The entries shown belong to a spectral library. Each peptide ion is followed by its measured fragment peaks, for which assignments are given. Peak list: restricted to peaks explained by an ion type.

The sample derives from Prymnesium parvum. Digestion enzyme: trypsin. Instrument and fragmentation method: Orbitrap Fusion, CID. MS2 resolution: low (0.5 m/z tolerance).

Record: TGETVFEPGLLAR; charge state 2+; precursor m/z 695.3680
902.55(100) y8, 626.44(97) y6, 470.31(76) b5-H2O,
488.25(64) b5, 687.34(47) precursor-NH3 2+, 755.51(45) y7,
764.43(31) b7, 746.42(31) b7-H2O, 288.15(23) b3,
635.35(19) b6, 617.35(16) b6-H2O, 371.17(15) b4-H2O,
389.20(13) b4, 460.23(12) a5, 246.19(9) y2,
1001.56(9) y9, 359.31(8) y3, 1102.63(8) y10,
341.18(6) y3-H2O
ID confidence: 99%